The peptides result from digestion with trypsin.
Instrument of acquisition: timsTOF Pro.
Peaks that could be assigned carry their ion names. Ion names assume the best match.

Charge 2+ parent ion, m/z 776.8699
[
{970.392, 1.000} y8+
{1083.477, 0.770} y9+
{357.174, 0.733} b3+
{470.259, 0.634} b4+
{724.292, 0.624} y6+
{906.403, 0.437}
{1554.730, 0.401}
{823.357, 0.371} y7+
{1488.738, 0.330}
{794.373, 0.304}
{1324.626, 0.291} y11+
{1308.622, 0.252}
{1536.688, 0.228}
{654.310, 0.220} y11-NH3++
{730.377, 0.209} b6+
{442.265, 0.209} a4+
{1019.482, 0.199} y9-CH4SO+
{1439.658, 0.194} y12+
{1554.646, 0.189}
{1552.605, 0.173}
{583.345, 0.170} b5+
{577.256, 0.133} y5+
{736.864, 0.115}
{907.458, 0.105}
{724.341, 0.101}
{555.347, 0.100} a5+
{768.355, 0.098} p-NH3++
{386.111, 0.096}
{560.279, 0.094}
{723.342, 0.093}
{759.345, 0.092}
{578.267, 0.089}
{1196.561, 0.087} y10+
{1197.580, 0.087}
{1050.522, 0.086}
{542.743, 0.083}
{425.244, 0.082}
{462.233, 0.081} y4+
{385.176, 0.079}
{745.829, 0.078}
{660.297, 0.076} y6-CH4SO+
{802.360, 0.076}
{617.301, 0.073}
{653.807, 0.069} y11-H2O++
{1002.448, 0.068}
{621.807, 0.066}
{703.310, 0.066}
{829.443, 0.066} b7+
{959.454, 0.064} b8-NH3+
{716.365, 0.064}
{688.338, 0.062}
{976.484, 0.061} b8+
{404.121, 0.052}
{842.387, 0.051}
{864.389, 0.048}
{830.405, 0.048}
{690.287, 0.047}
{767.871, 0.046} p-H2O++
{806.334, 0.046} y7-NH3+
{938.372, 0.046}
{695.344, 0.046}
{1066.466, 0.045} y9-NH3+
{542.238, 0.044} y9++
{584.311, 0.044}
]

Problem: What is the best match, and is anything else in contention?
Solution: IDQLIM(+15.99)VM(+15.99)DSNNK
Conf.: 0.99

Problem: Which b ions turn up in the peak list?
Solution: b3, b4, b5, b6, b7 and b8.